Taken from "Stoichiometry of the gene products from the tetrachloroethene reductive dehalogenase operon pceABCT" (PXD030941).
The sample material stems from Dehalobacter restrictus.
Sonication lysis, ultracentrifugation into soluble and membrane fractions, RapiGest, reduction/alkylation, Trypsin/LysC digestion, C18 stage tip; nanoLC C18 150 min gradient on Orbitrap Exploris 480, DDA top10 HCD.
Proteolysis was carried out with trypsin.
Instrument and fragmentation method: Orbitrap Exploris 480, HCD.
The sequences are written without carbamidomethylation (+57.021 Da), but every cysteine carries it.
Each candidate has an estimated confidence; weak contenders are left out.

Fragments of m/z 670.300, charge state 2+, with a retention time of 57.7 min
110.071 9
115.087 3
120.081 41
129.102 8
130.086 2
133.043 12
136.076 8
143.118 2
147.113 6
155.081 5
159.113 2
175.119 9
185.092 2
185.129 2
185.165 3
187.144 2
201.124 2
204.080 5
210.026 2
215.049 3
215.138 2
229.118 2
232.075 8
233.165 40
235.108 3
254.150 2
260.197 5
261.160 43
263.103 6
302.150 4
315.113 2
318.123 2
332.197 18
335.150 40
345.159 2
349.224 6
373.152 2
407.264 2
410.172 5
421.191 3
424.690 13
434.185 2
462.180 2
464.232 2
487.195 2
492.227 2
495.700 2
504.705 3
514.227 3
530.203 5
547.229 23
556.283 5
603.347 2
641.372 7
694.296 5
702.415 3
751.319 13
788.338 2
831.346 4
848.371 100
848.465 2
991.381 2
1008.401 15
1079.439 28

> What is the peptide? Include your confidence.
FLACPGFPDCR (very high)

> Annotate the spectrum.
F immonium at 120.081, C(cam) immonium at 133.043, internal PG at 155.081, y(1) at 175.119, internal LA at 185.129, internal AC-28 at 204.080, internal AC at 232.075, a(2) at 233.165, b(2) at 261.160, internal PGF at 302.150, internal CPG at 315.113, y(2)-17 at 318.123, b(3) at 332.197, y(2) at 335.150, internal LAC at 345.159, y(7)^2 at 424.690, internal CPGF at 462.180, a(4) at 464.232, b(4) at 492.227, y(8)-18^2 at 495.700, y(8)^2 at 504.705, internal PGFPD at 514.227, y(4)-17 at 530.203, y(4) at 547.229, y(5) at 694.296, y(6) at 751.319, y(7)-17 at 831.346, y(7) at 848.371, y(8)-17 at 991.381, y(8) at 1008.401, y(9) at 1079.439